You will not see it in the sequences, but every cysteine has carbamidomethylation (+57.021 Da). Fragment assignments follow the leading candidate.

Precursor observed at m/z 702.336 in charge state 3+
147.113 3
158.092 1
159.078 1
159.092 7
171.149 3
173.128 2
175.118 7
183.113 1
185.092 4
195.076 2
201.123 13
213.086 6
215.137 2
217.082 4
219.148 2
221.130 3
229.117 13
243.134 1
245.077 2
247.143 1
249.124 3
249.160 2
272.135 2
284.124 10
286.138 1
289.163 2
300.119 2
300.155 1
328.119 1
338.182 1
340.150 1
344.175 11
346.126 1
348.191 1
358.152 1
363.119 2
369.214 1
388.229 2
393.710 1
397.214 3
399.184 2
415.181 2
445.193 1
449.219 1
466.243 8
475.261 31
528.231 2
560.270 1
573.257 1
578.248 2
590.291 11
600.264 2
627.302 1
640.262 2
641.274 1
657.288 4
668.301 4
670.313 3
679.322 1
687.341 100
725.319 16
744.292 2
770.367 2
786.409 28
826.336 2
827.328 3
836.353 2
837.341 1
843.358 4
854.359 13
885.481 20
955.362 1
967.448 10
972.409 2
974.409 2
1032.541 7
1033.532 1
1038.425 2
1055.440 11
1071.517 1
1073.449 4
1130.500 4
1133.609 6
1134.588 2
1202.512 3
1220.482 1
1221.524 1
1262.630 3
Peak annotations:
  158.092 y1-NH3
  159.092 immonium W
  175.118 y1
  185.092 PD-CO internal
  201.123 a2
  213.086 PD internal
  219.148 FV-CO internal
  221.130 TF-CO internal
  229.117 b2
  247.143 FV internal
  249.124 TF internal
  272.135 y3-NH3
  289.163 y3
  300.119 PDS internal
  300.155 b3
  344.175 y7^2
  348.191 TFV internal
  358.152 NGW internal
  388.229 y4
  393.710 y8^2
  399.184 VPDS internal
  415.181 b4
  475.261 y5
  573.257 y6-NH3
  590.291 y6
  600.264 b6
  640.262 b7-NH3
  657.288 b7
  670.313 y7-NH3
  687.341 y7
  786.409 y8
  826.336 b8-NH3
  843.358 b8
  885.481 y9
  955.362 b9-NH3
  972.409 b9
  1032.541 y10
  1055.440 b10-H2O
  1073.449 b10
  1133.609 y11
  1202.512 b11-H2O
  1262.630 y12
Call: VEADANGWETFVVPDSVGGR (high)
Modified residues: none
Molecular formula: C92H137N25O32
Calculated monoisotopic mass: 2103.9861 Da
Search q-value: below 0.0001
Source protein: Glucose-6-phosphate isomerase (pgi, Q9X670)
Observed mass: 2103.986 Da
Residues whose order the peaks leave open: V1-E2, A5-N6

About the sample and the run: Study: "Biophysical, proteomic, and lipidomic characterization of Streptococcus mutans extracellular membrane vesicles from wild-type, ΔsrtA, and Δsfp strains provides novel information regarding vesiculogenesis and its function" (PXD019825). The biological source of the sample is Streptococcus mutans serotype C. Digest: trypsin. Acquired on Q Exactive HF.